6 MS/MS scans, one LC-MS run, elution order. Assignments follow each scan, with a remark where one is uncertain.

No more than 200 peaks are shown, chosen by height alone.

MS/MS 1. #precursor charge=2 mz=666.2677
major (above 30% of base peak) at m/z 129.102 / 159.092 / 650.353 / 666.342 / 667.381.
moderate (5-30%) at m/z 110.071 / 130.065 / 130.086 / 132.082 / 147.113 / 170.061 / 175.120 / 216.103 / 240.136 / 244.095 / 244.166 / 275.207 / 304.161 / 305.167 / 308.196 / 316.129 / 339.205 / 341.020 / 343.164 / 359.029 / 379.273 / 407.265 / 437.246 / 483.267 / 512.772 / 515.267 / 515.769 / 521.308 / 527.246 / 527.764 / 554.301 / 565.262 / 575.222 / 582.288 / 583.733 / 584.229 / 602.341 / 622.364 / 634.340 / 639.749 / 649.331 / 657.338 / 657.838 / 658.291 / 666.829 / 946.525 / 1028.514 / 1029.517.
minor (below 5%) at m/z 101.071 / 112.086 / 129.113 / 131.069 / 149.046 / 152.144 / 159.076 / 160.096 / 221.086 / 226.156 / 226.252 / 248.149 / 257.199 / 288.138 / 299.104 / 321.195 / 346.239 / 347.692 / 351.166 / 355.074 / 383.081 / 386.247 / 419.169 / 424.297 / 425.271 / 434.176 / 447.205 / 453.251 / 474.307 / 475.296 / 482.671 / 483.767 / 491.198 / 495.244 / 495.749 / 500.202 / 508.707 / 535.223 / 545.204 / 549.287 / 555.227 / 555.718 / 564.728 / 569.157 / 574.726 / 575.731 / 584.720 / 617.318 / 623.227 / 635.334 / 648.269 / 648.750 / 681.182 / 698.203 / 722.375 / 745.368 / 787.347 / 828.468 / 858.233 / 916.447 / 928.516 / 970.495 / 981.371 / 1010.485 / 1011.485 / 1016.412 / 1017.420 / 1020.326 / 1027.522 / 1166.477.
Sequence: WENDEC(+57.02)AQKK plus an aluminium ion in place of three protons (+23.958 Da), site not determined, probability 90%
Precursor neutral mass: 1330.521 Da
What each peak is: 159.092 is imm. W | 129.102 is y1-H2O | 147.113 is y1 | 275.207 is y2 | 130.086 is y1-NH3 | 316.129 is b2 | 634.340 is y5 | 787.347 is y6 | 474.307 is y4 | 288.138 is a2 | 698.203 is b5 | 508.707 is y8++ | 1016.412 is y8 | 681.182 is b5-NH3 | 545.204 is b4 | 564.728 is y9-NH3++ | 101.071 is imm. Q | 858.233 is b6 | 500.202 is y8-NH3++ | 160.096 is imm. W M+1 | 386.247 is y3-NH3 | 617.318 is y5-NH3 | 1017.420 is y8 M+1 | 257.199 is y2-H2O

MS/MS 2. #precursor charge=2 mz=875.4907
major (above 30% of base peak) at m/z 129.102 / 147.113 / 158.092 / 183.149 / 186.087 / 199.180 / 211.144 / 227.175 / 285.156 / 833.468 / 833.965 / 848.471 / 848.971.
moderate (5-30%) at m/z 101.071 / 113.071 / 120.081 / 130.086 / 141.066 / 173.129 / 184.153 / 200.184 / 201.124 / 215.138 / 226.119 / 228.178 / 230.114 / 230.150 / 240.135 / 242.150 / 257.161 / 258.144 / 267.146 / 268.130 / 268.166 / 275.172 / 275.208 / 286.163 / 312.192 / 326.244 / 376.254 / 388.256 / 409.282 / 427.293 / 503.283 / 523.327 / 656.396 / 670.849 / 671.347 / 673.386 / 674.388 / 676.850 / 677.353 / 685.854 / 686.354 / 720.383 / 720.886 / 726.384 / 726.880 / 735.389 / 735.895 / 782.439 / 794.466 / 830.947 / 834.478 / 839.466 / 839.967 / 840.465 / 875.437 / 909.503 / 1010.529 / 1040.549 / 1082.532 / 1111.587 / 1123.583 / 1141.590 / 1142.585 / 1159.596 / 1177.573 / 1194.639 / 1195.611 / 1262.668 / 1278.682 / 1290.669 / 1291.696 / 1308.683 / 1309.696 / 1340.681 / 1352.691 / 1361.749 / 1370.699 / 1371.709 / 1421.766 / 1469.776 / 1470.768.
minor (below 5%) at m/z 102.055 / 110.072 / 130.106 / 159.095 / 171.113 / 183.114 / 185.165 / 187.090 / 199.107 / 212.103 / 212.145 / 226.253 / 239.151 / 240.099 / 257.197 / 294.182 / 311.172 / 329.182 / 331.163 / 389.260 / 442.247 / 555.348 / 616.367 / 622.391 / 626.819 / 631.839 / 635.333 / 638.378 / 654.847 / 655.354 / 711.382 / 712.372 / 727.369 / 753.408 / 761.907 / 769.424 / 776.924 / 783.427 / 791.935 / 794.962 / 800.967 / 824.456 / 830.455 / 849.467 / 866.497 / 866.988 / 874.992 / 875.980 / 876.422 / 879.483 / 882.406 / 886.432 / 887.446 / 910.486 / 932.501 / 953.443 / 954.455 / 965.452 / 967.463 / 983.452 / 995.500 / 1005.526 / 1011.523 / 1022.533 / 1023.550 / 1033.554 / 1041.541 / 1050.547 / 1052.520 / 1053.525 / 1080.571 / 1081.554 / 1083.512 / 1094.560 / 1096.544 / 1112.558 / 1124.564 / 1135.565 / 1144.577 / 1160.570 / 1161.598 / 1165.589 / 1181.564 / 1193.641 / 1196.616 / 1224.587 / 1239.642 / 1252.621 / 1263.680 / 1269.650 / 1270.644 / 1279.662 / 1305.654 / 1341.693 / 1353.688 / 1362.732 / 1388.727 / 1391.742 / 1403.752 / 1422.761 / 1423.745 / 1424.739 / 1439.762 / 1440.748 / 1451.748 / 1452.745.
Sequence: LIVTQTMK(+162.05)GLDIQK, probability 90%
PTMs: a hexose on K8
Organism: Bos taurus
Precursor neutral mass: 1748.967 Da
What each peak is: 227.175 is b2 | 199.180 is a2 | 129.102 is y1-H2O | 147.113 is y1 | 673.386 is y6 | 388.256 is y3 | 258.144 is y2-NH3 | 275.172 is y2 | 326.244 is b3 | 257.161 is y2-H2O | 130.086 is y1-NH3 | 503.283 is y4 | 101.071 is imm. Q | 228.178 is b2 M+1 | 674.388 is y6 M+1 | 427.293 is b4 | 200.184 is a2 M+1 | 1195.611 is y9 | 656.396 is b6 | 409.282 is b4-H2O | 1424.739 is y11 | 866.497 is precursor-H2O++ | 1362.732 is b11 | 329.182 is int(VTQ) | 638.378 is b6-H2O | 311.172 is int(VTQ-H2O) | 866.988 is precursor-NH3++ | 331.163 is int(TQT) | 389.260 is y3 M+1 | 753.408 is y12-H2O++ | 616.367 is y5 | 1305.654 is y10-H2O | 1094.560 is y8 | 555.348 is b5 | 769.424 is b7-H2O | 1196.616 is y9 M+1 | 130.106 is y1-H2O M+1

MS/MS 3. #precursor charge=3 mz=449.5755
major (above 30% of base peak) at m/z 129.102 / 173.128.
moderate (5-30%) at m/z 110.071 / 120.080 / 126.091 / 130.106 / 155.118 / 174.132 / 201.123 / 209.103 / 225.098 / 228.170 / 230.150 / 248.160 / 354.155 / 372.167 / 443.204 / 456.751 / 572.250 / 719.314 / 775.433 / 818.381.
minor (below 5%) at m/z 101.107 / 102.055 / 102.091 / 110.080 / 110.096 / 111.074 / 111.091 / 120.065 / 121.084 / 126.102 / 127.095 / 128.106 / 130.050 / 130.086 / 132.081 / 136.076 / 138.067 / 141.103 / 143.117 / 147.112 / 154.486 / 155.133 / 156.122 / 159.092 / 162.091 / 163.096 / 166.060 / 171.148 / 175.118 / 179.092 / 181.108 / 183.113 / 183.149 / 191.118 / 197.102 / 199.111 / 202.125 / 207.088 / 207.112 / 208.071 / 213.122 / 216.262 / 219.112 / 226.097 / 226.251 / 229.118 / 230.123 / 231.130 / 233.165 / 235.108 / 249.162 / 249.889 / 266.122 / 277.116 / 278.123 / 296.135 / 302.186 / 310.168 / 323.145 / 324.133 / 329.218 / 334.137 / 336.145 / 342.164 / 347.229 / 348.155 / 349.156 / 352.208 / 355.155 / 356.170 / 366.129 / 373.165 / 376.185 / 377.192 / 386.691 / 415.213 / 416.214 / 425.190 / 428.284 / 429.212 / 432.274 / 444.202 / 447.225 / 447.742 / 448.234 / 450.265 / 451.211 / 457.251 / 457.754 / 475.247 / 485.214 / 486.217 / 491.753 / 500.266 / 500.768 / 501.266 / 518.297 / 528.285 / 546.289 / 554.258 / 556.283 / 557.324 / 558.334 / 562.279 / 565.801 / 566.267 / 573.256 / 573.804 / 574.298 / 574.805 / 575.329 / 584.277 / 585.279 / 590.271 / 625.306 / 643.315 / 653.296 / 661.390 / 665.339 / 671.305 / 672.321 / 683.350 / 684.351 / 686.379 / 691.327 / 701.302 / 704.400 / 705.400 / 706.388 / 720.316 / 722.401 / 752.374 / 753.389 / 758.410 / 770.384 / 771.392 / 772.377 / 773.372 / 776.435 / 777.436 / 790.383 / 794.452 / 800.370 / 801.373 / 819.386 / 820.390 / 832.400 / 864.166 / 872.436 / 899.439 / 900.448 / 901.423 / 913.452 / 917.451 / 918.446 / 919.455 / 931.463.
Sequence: SLFSHAFE(-18.01)VVKT, probability 80%; or something unlisted, probability 20%
Precursor neutral mass: 1345.705 Da
What each peak is: 173.128 is a2 | 120.080 is imm. F | 110.071 is imm. H | 248.160 is y2 | 230.150 is y2-H2O | 201.123 is b2 | 372.167 is int(FSH) | 225.098 is int(SH) | 443.204 is int(FSHA) | 174.132 is a2 M+1 | 228.170 is int(VK) | 775.433 is y7 | 456.751 is y8++ | 209.103 is int(HA) | 354.155 is int(FSH-H2O) | 457.251 is y8++ M+1 | 120.065 is y1 | 776.435 is y7 M+1 | 102.055 is y1-H2O | 704.400 is y6 | 500.266 is y9++ | 296.135 is int(SHA) | 573.804 is y10++ | 329.218 is y3-H2O | 231.130 is y2-NH3 | 183.113 is b2-H2O | 207.112 is int(FS-CO) | 121.084 is imm. F M+1 | 500.768 is y9++ M+1 | 772.377 is b7-H2O | 557.324 is y5 | 219.112 is int(AF) | 625.306 is b6-H2O | 181.108 is int(HA-CO) | 705.400 is y6 M+1 | 191.118 is int(AF-CO) | 790.383 is b7 | 249.162 is y2 M+1 | 347.229 is y3 | 111.074 is imm. H M+1 | 197.102 is int(SH-CO) | 101.107 is imm. K | 386.691 is b7-H2O++ | 901.423 is b8 | 491.753 is y9-NH3++ | 429.212 is int(AFE(-18.01)V) | 235.108 is int(FS) | 451.211 is b8++ | 207.088 is int(SH-H2O) | 428.284 is y4-H2O | 457.754 is y8++ M+2 | 202.125 is b2 M+1 | 356.170 is int(HAF) | 278.123 is int(SHA-H2O) | 643.315 is b6 | 501.266 is y9++ M+2 | 355.155 is int(FSH-H2O) M+1 | 777.436 is y7 M+2 | 686.379 is y6-H2O | 447.742 is y8-H2O++ | 758.410 is y7-NH3

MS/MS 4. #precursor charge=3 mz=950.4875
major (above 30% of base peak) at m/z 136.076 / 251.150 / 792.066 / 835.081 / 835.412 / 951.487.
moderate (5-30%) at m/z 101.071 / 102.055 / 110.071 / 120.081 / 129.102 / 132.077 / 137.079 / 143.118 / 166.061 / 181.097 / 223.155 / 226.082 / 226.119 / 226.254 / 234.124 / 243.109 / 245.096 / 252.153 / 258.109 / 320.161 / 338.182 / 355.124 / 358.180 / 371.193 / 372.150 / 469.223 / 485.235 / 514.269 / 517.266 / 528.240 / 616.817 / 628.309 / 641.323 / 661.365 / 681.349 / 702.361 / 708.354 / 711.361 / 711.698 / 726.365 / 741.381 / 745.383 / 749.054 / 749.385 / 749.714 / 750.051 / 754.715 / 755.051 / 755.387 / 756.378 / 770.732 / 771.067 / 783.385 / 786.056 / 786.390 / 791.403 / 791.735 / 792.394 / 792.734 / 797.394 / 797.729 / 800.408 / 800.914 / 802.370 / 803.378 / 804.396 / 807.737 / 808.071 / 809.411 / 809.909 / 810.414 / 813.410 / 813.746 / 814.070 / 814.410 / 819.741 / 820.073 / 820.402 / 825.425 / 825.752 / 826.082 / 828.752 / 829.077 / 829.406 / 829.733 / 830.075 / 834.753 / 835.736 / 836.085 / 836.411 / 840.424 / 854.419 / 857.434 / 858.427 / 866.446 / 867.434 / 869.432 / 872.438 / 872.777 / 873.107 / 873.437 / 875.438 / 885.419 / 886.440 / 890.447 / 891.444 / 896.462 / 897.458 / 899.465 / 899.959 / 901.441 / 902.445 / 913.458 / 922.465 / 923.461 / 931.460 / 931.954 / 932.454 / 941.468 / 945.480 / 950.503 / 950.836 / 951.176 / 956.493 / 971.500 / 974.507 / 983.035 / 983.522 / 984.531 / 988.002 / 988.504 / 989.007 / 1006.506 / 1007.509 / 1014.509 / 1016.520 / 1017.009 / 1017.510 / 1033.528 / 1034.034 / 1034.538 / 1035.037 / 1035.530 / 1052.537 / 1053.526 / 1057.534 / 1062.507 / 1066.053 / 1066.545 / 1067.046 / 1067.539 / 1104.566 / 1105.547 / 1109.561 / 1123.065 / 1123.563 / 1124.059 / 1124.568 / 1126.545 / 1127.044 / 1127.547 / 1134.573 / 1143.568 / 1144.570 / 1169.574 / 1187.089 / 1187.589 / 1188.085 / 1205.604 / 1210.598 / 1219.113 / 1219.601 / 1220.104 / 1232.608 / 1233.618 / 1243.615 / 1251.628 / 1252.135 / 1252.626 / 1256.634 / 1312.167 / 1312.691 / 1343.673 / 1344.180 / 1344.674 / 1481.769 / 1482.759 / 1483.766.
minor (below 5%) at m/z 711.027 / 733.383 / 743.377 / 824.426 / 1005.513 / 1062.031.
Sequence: LHSMKEGIHAQQK(+58.01)EPMIGVNQLFR, probability 30%; or something unlisted, probability 70%
Precursor neutral mass: 2848.441 Da
What each peak is: 251.150 is b2 | 110.071 is imm. H | 223.155 is a2 | 896.462 is b8 | 338.182 is b3 | 755.387 is a7 | 809.411 is y13++ | 1033.528 is b9 | 252.153 is b2 M+1 | 1034.538 is b9 M+1 | 783.385 is b7 | 809.909 is y13++ M+1 | 101.071 is imm. Q | 1104.566 is b10 | 810.414 is y13++ M+2 | 897.458 is b8 M+1 | 800.408 is y13-H2O++ | 120.081 is imm. F | 102.055 is imm. E | 1256.634 is y21++ | 800.914 is y13-H2O++ M+1 | 616.817 is b11++ | 517.266 is b9++ | 1344.674 is b12-NH3 M+1 | 726.365 is b6 | 1343.673 is b12-NH3 | 469.223 is b4 | 745.383 is y12++ | 1233.618 is b11 M+1 | 1232.608 is b11 | 708.354 is b6-H2O

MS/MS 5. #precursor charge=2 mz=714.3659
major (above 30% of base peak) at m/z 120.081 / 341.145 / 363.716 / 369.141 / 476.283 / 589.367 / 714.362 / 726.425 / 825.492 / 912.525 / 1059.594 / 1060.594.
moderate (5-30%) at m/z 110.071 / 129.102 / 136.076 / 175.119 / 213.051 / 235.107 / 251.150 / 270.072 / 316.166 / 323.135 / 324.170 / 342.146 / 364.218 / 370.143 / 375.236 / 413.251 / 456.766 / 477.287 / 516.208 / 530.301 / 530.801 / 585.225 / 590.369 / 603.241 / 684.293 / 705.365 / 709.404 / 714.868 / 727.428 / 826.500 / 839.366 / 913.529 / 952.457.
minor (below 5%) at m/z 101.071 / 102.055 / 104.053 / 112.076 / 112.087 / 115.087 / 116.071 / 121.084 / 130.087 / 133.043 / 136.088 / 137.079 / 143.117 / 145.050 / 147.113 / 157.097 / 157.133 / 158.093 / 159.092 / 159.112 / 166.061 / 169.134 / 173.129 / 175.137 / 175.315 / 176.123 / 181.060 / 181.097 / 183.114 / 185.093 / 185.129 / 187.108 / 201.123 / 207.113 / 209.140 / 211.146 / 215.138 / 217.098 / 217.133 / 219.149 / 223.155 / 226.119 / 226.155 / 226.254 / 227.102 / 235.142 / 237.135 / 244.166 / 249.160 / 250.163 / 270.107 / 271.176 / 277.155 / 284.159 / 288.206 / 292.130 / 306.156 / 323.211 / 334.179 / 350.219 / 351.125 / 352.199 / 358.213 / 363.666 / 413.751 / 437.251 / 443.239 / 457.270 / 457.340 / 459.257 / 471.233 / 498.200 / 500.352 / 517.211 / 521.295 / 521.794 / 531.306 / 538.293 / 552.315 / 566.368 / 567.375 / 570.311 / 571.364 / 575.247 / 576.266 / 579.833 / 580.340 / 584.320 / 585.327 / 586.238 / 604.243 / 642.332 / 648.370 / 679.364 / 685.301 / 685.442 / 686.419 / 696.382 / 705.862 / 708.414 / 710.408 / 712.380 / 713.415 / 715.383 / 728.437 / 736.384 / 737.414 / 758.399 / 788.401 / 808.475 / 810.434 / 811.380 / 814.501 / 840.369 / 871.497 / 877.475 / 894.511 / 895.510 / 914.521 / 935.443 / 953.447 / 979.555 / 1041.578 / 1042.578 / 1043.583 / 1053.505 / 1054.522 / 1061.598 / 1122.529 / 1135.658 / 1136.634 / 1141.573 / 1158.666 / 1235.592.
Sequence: DN(-17.03)GVFSVHITSLR, probability 75%; or something unlisted, probability 25%
Precursor neutral mass: 1426.717 Da
What each peak is: 726.425 is y6 | 369.141 is b4 | 912.525 is y8 | 1059.594 is y9 | 341.145 is a4 | 589.367 is y5 | 476.283 is y4 | 825.492 is y7 | 363.716 is y6++ | 120.081 is imm. F | 1060.594 is y9 M+1 | 530.301 is y9++ | 727.428 is y6 M+1 | 913.529 is y8 M+1 | 110.071 is imm. H | 175.119 is y1 | 516.208 is b5 | 270.072 is b3 | 839.366 is b8 | 456.766 is y8++ | 129.102 is int(GV-CO) | 826.500 is y7 M+1 | 530.801 is y9++ M+1 | 585.225 is b6-H2O | 364.218 is y6++ M+1 | 375.236 is y3 | 370.143 is b4 M+1 | 413.251 is y7++ | 603.241 is b6 | 477.287 is y4 M+1 | 251.150 is int(HI) | 590.369 is y5 M+1 | 684.293 is b7-H2O | 235.107 is int(FS) | 342.146 is a4 M+1 | 213.051 is b2 | 952.457 is b9 | 705.365 is precursor-H2O++ | 316.166 is int(VFS-H2O) | 709.404 is y6-NH3 | 457.270 is y8++ M+1 | 223.155 is int(HI-CO) | 840.369 is b8 M+1 | 895.510 is y8-H2O M+1 | 1042.578 is y9-NH3 | 894.511 is y8-H2O | 579.833 is y10++ | 705.862 is precursor-H2O++ M+1 | 1041.578 is y9-H2O | 517.211 is b5 M+1 | 237.135 is int(VH) | 521.295 is y9-H2O++ | 1053.505 is b10 | 121.084 is imm. F M+1 | 1158.666 is y10 | 173.129 is int(SL-CO) | 217.098 is int(FS-H2O) | 201.123 is int(SL) | 288.206 is y2 | 158.093 is y1-NH3 | 471.233 is int(FSVH) | 334.179 is int(VFS) | 215.138 is int(IT) | 271.176 is y2-NH3 | 604.243 is b6 M+1 | 1061.598 is y9 M+2 | 708.414 is y6-H2O | 159.112 is int(SV-CO) | 575.247 is a6 | 413.751 is y7++ M+1 | 521.794 is y9-H2O++ M+1 | 459.257 is y4-NH3 | 207.113 is int(FS-CO) | 808.475 is y7-NH3 | 352.199 is int(HIT) | 710.408 is y6-NH3 M+1 | 350.219 is int(VHI) | 1122.529 is b11-H2O | 209.140 is int(VH-CO) | 112.087 is imm. R-NH3 | 437.251 is int(SVHI) | 580.340 is y10++ M+1 | 685.301 is b7-H2O M+1 | 728.437 is y6 M+2 | 187.108 is int(SV) | 1043.583 is y9-NH3 M+1 | 176.123 is y1 M+1 | 498.200 is b5-H2O | 358.213 is y3-NH3 | 531.306 is y9++ M+2 | 157.097 is int(GV) | 183.114 is int(SL-H2O)

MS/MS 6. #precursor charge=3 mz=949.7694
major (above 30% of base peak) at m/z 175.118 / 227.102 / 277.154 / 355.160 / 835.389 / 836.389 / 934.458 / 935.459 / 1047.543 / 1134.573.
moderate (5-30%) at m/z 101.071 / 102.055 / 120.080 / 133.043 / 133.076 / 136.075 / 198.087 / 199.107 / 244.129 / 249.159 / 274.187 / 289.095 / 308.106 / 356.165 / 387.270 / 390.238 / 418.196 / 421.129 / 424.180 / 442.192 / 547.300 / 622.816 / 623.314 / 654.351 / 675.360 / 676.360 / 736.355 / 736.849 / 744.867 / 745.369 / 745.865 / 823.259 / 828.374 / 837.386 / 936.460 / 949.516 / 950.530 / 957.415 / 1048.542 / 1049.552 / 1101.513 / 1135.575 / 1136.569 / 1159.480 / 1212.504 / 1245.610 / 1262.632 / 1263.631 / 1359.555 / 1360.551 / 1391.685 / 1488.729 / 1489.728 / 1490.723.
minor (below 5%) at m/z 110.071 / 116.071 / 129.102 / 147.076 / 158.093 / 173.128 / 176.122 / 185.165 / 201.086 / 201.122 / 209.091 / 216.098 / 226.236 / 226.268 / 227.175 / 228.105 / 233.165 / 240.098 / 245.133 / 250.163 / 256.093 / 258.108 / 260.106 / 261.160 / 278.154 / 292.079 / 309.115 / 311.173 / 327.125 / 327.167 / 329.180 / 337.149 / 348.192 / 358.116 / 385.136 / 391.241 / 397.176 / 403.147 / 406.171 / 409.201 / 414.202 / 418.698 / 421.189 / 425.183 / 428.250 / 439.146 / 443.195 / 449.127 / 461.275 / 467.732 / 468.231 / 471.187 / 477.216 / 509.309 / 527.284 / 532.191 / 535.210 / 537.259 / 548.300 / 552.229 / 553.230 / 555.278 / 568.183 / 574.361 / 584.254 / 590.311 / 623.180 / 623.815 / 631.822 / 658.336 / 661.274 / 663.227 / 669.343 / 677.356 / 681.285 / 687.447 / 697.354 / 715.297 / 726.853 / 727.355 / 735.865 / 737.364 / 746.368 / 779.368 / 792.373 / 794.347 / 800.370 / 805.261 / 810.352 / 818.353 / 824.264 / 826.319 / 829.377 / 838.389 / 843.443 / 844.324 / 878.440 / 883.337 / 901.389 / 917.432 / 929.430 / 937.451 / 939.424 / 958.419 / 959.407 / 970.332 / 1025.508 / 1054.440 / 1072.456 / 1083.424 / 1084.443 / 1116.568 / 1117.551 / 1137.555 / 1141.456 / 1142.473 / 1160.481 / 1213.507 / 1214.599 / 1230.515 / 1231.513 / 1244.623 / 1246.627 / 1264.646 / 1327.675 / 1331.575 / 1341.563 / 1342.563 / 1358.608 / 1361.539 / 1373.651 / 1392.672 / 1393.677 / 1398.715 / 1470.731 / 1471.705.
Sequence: YLLFC(+57.02)MEN(+0.98)SAEPEQSLVC(+57.02)QC(+57.02)LVR, probability 98%
PTMs: carbamidomethylation on C5, deamidation on N8, carbamidomethylation on C18 and carbamidomethylation on C20
Precursor neutral mass: 2846.286 Da
What each peak is: 835.389 is y6 | 934.458 is y7 | 1134.573 is y9 | 836.389 is y6 M+1 | 935.459 is y7 M+1 | 355.160 is int(PEQ) | 227.102 is int(EP) | 175.118 is y1 | 277.154 is b2 | 1047.543 is y8 | 1135.575 is y9 M+1 | 675.360 is y5 | 1262.632 is y10 | 1359.555 is b11 | 249.159 is a2 | 1488.729 is y12 | 199.107 is int(EP-CO) | 547.300 is y4 | 390.238 is b3 | 936.460 is y7 M+2 | 1048.542 is y8 M+1 | 744.867 is y12++ | 1489.728 is y12 M+1 | 136.075 is imm. Y | 274.187 is y2 | 1263.631 is y10 M+1 | 837.386 is y6 M+2 | 745.369 is y12++ M+1 | 442.192 is int(PEQS) | 1136.569 is y9 M+2 | 101.071 is imm. Q | 1360.551 is b11 M+1 | 102.055 is imm. E | 957.415 is b7 | 736.355 is y12-NH3++ | 1245.610 is y10-NH3 | 1490.723 is y12 M+2 | 387.270 is y3 | 1391.685 is y11 | 133.043 is imm. C(cam) | 1049.552 is y8 M+2 | 828.374 is b6 | 418.196 is y6++ | 120.080 is imm. F | 745.865 is y12++ M+2 | 289.095 is int(C(+57.02)Q) | 622.816 is y10-H2O++ | 676.360 is y5 M+1 | 198.087 is int(QS-H2O) | 308.106 is int(FC(+57.02)) | 623.314 is y10-H2O++ M+1 | 356.165 is int(PEQ) M+1 | 1212.504 is b10-H2O | 1159.480 is b9 | 421.189 is int(LFC(+57.02)) | 216.098 is int(QS) | 201.086 is int(AE) | 548.300 is y4 M+1 | 201.122 is int(SL) | 958.419 is b7 M+1 | 555.278 is int(PEQSL) | 258.108 is int(EQ) | 173.128 is int(SL-CO) | 391.241 is b3 M+1 | 228.105 is int(EP) M+1 | 292.079 is int(C(+57.02)M) | 1230.515 is b10 | 735.865 is y12-H2O++ | 1471.705 is y12-NH3 | 1160.481 is b9 M+1 | 917.432 is y7-NH3 | 467.732 is y7++ | 449.127 is int(C(+57.02)QC(+57.02)) | 439.146 is int(FC(+57.02)M) | 227.175 is int(LL) | 311.173 is int(QSL-H2O) | 233.165 is int(LF-CO) | 260.106 is int(VC(+57.02)) | 1213.507 is b10-H2O M+1 | 418.698 is y6++ M+1 | 1117.551 is y9-NH3 | 829.377 is b6 M+1 | 1072.456 is b8 | 838.389 is y6 M+3 | 337.149 is int(PEQ-H2O) | 658.336 is y5-NH3 | 443.195 is int(PEQS) M+1 | 250.163 is a2 M+1 | 209.091 is int(EP-H2O) | 403.147 is int(EN(+0.98)SA) | 1116.568 is y9-H2O | 176.122 is y1 M+1 | 240.098 is int(EQ-H2O) | 1231.513 is b10 M+1 | 1244.623 is y10-H2O | 1054.440 is b8-H2O | 468.231 is y7++ M+1 | 158.093 is y1-NH3 | 929.430 is a7 | 261.160 is int(LF) | 631.822 is y10++ | 623.815 is y10-H2O++ M+2 | 428.250 is int(QSLV) | 552.229 is int(LFC(+57.02)M) | 329.180 is int(QSL) | 746.368 is y12++ M+3

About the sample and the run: Proteolysis was carried out with trypsin. Acquired on Orbitrap Exploris 480.